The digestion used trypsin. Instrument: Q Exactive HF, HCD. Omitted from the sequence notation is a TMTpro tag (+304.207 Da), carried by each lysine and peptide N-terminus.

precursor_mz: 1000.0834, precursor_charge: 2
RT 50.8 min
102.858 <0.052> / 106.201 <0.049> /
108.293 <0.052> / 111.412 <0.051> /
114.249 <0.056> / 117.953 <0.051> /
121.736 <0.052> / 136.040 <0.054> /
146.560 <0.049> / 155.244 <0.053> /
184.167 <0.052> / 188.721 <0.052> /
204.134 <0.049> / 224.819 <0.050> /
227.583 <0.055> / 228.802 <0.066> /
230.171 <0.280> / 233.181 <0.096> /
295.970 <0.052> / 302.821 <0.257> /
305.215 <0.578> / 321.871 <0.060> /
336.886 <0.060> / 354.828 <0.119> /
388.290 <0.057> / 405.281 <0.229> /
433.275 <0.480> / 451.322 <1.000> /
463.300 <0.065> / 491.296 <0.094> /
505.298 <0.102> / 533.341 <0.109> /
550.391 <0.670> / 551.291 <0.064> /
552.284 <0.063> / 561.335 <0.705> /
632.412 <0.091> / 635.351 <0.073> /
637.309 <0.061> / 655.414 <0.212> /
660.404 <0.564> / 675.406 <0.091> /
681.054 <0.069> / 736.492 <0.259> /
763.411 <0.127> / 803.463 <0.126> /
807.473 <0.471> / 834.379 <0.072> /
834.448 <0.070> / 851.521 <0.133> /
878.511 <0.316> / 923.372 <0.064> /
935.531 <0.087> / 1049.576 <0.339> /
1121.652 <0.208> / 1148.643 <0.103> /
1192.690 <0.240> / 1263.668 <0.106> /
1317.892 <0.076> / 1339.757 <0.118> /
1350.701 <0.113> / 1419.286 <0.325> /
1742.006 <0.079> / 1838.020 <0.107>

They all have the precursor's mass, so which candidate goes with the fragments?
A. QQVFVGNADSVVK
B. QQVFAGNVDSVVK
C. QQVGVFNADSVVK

B
Ion matches (b and y): 13 for A, 17 for B and 11 for C.

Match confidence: 0.99
Fragment annotation:
451.322 y1 +K
550.391 y2 +V
736.492 y4 +SV
851.521 y5 +D
1121.652 y8 +GNV
1192.690 y9 +A
1339.757 y10 +F
433.275 b1 +Q
561.335 b2 +Q
660.404 b3 +V
807.473 b4 +F
878.511 b5 +A
935.531 b6 +G
1049.576 b7 +N
1148.643 b8 +V
1263.668 b9 +D
1350.701 b10 +S
405.281 a1
533.341 a2
632.412 a3
305.215 intact tag